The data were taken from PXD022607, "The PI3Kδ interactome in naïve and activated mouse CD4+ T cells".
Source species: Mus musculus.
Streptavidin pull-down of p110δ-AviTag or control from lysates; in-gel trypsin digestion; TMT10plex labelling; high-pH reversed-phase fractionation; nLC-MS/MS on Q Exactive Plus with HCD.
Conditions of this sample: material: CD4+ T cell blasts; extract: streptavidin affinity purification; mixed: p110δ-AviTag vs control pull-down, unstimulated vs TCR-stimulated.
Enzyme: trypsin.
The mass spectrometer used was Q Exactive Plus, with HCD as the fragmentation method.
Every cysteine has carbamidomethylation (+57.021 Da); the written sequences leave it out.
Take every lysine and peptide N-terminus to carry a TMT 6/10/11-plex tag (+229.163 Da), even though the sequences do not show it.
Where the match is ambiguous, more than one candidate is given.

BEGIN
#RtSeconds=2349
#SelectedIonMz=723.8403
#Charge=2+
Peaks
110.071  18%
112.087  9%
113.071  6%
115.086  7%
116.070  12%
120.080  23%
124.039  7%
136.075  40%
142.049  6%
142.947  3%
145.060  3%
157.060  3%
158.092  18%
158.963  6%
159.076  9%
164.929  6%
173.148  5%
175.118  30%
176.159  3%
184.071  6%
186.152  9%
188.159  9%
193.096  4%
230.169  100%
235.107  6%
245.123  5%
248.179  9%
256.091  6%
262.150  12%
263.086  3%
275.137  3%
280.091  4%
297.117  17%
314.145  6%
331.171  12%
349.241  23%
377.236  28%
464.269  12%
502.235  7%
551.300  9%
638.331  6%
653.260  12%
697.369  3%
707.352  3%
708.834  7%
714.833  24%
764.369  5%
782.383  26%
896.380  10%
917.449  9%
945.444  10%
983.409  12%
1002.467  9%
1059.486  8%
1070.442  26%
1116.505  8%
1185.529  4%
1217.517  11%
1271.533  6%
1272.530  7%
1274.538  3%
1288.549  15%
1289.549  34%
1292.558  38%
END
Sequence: FSSSSGYGGGS(-h2o)SR
Reliability: highly likely, 90%
Mods: dehydration on S11
Bonds covered: 11 of 12
Stretches of unproven order: S5-G6
Interpreted peaks:
ion	m/z
y1	175.118
y2	262.150
y3	331.171
y6	502.235
y10	896.380
y11	983.409
y12	1070.442
b1	377.236
b2	464.269
b3	551.300
b4	638.331
b6	782.383
b7	945.444
b8	1002.467
b9	1059.486
b10	1116.505
b11	1185.529
y1-NH3	158.092
y2-NH3	245.123
y3-NH3	314.145
b5-H2O	707.352
b6-H2O	764.369
a1	349.241
a7	917.449
parent-H2O++	714.833
SG internal	145.060
S(-h2o)S internal	157.060
GGS(-h2o) internal	184.071
imm(R-NH3)	112.087
imm(F)	120.080
imm(Y)	136.075
tag ion	230.169